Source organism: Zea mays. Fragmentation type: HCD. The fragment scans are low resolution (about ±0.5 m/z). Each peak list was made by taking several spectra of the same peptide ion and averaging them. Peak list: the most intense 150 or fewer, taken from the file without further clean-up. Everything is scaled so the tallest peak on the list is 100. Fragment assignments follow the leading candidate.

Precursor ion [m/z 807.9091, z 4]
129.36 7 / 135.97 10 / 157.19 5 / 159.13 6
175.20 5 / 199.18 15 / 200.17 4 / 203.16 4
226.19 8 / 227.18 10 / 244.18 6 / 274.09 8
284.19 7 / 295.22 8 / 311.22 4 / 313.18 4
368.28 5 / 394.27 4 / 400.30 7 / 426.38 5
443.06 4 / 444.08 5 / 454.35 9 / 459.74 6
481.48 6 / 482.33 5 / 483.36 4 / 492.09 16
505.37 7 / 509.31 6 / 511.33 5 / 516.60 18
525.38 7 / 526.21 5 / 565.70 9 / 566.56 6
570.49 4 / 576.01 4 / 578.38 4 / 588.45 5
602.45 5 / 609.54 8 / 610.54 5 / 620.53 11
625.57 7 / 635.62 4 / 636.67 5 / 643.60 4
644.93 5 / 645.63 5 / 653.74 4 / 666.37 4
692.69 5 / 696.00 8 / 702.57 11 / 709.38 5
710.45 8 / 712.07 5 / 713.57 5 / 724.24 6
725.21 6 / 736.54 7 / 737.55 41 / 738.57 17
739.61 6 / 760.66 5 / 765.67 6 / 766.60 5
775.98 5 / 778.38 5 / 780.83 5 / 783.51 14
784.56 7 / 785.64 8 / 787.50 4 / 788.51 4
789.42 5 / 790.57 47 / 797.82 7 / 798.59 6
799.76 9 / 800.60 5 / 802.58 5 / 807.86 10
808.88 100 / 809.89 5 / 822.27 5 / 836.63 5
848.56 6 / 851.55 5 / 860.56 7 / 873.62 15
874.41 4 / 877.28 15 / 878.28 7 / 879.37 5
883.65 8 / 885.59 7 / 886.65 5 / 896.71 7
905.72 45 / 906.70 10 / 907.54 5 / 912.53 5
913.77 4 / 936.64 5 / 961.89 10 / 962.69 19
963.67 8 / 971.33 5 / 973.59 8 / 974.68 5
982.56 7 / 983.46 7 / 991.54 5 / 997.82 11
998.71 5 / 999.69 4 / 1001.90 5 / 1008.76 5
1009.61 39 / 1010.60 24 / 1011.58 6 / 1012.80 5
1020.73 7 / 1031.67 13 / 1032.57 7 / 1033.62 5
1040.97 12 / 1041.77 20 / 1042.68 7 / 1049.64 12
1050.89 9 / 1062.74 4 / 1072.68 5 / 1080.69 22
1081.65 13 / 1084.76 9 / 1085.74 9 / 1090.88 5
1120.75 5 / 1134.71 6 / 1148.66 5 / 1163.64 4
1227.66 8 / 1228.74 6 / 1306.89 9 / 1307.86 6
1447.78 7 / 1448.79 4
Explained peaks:
| m/z | ion |
|---|---|
| 244.18 | y2 +PK |
| 400.30 | y3 +R |
| 620.53 | y5 +GY |
| 783.51 | y6 +Y |
| 912.53 | y7 +E |
| 1009.61 | y8 +P |
| 1080.69 | y9 +A |
| 1227.66 | y10 +M(ox) |
| 1447.78 | y12 +GY |
| 877.28 | y15²⁺ +GTF |
| 905.72 | y16²⁺ +G |
| 997.82 | y18²⁺ +AI |
| 1090.88 | y20²⁺ +VS |
| 454.35 | b4 |
| 737.55 | b7 +PGE |
| 1049.64 | b10 +PQS |
| 525.38 | b10²⁺ |
| 1148.66 | b11 +V |
| 1306.89 | b13 +SA |
| 710.45 | b14²⁺ +I |
| 602.45 | y5-H2O |
| 1031.67 | b10-H2O |
| 199.18 | a2 |
| 738.57 | b7 13C |
| 784.56 | y6 13C |
| 1010.60 | y8 13C |
| 1032.57 | b10-H2O 13C |
| 1081.65 | y9 13C |
| 1228.74 | y10 13C |
| 1307.86 | b13 13C |
| 1448.79 | y12 13C |
Potential peptides:
1) ILARPGEPQSVSAIGGTFGYM(ox)APEYGYRPK (very high, 99%)
Mods: oxidation on M21
Formula: C146H222N38O43S
Explained intensity: 31%
Bonds covered: 17 of 29
Order taken from the database: I1-R4, P5-E7, P8-S10, G16-F18, G19-Y20, G26-Y27, P29-K30